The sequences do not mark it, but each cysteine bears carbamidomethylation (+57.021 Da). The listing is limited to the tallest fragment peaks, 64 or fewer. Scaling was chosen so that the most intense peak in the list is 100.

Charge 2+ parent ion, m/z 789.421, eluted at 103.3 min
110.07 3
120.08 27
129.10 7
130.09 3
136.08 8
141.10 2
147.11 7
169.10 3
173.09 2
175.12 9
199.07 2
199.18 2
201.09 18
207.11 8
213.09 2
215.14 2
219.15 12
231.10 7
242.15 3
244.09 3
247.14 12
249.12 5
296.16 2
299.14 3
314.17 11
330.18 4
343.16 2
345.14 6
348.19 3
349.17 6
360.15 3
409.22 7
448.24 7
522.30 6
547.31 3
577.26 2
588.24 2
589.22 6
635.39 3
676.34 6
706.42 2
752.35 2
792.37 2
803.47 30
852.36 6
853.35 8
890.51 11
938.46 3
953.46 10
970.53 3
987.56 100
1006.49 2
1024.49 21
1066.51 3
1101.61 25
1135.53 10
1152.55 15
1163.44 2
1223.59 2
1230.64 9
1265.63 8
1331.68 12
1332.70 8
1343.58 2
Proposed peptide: VFTENPSPALLSFR
Probability: 0.99
Other contenders: nothing close
PTMs: none
Molecular formula: C73H112N18O21
Protein's organism: Mytilus edulis
Precursor neutral mass: 1576.827 Da
Explained peaks: 120.08: F immonium | 141.10: PA-CO internal | 169.10: PA internal | 175.12: y1 | 213.09: TE-H2O internal | 219.15: a2 | 231.10: TE internal | 244.09: EN internal | 247.14: b2 | 249.12: FT internal | 330.18: b3-H2O | 345.14: TEN internal | 348.19: b3 | 409.22: y3 | 522.30: y4 | 635.39: y5 | 706.42: y6 | 803.47: y7 | 890.51: y8 | 970.53: y9-NH3 | 987.56: y9 | 1101.61: y10 | 1230.64: y11 | 1331.68: y12

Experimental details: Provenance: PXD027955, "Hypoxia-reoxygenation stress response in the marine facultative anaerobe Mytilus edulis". organism=Mytilus edulis. Conditions of this sample: material: digestive gland mitochondria; extract: phosphoprotein enrichment; treatment: normoxic control. The sample was digested using trypsin. Source instrument: Q Exactive.